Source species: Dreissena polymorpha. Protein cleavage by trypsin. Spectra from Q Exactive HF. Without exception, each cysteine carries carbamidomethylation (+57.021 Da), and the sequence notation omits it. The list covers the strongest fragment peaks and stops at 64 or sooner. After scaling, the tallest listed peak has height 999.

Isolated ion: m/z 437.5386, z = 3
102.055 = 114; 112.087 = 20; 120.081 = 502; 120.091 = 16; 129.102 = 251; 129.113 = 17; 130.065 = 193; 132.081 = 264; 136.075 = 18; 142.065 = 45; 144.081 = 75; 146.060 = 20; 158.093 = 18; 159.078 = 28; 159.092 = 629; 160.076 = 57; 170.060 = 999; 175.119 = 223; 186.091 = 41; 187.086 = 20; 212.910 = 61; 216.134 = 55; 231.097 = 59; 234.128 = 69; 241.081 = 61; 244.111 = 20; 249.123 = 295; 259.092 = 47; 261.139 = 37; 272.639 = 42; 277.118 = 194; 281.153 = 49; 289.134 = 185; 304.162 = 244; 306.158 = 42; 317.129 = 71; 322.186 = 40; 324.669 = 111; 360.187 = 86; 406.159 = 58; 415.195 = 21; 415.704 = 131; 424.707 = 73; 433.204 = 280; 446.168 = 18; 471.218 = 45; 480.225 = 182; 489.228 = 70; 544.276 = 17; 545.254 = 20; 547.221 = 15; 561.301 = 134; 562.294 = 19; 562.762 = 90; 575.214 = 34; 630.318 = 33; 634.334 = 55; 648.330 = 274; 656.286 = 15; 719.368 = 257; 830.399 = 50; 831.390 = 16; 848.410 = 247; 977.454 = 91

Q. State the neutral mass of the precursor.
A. 1309.594 Da, the result of (m/z minus 1.00728) times 3.

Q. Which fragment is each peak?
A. 102.06 is Imm-E | 112.09 is Imm-R-NH3 | 120.08 is Imm-F | 129.11 is Imm-R | 158.09 is y1-NH3 | 159.08 is internal AS | 159.09 is Imm-W | 175.12 is y1 | 216.13 is internal SK | 231.10 is internal EE-CO | 241.08 is internal EE-H2O | 249.12 is internal FE-CO | 259.09 is internal EE | 272.64 is y4-NH3++ | 277.12 is internal FE | 281.15 is y4++ | 304.16 is y2 | 306.16 is a2 | 324.67 is y5++ | 360.19 is y6++ | 406.16 is internal FEE | 415.20 is y3-H2O | 415.70 is y7-H2O++ | 424.71 is y7++ | 433.20 is y3 | 480.23 is y8-H2O++ | 489.23 is y8++ | 544.28 is y4-NH3 | 561.30 is y4 | 562.76 is y9++ | 630.32 is y5-H2O | 648.33 is y5 | 719.37 is y6 | 830.40 is y7-H2O | 831.39 is y7-NH3 | 848.41 is y7 | 977.45 is y8

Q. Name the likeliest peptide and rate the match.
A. WFEEASKEER
ID confidence: almost certain
Alternative assignments: none

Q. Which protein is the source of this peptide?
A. Ferritin (DPMN_167929, A0A9D4IZ26), residues 64 to 73.

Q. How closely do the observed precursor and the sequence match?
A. By calculation the m/z is 437.5386, which means an error of +0.1 ppm.

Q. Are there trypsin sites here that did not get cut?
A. 1, C-terminal to K7.